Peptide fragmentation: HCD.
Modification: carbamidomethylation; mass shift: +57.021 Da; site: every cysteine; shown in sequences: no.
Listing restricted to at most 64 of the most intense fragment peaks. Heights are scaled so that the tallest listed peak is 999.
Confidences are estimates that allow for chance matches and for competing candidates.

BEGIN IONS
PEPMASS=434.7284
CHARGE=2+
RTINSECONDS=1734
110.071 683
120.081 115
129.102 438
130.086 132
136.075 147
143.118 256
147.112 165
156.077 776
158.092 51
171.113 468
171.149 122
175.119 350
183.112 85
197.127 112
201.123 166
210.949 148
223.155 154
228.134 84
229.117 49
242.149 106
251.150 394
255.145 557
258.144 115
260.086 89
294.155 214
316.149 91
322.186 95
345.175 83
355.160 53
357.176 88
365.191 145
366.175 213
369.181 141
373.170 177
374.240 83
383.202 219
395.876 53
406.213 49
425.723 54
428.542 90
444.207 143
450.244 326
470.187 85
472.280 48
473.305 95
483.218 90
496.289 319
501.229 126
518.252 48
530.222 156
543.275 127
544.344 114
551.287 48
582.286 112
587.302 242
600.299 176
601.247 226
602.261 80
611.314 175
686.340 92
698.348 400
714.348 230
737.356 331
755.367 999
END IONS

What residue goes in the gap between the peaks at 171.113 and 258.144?
A gap of 87.031 fits serine (S), residue mass 87.032.

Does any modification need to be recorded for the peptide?
No reportable modification.

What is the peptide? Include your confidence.
* LGSDIQVH (confidence 0.99)

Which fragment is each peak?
[(110.071, "immonium H"), (143.118, "a2"), (156.077, "y1"), (171.113, "b2"), (201.123, "int. DI-CO"), (228.134, "int. QV"), (229.117, "int. DI"), (242.149, "int. IQ"), (255.145, "y2"), (258.144, "b3"), (260.086, "int. GSD"), (316.149, "int. SDI"), (345.175, "a4"), (355.160, "b4-H2O"), (357.176, "int. DIQ"), (365.191, "y3-H2O"), (366.175, "y3-NH3"), (369.181, "y7-H2O²⁺"), (373.170, "b4"), (383.202, "y3"), (425.723, "p-H2O²⁺"), (444.207, "int. SDIQ"), (496.289, "y4"), (611.314, "y5"), (698.348, "y6"), (737.356, "y7-H2O"), (755.367, "y7")]

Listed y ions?
y1, y2, y3, y4, y5, y6 and y7.

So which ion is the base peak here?
m/z 755.367 is assigned as y7, that is, the last 7 residues (GSDIQVH), charge 1+.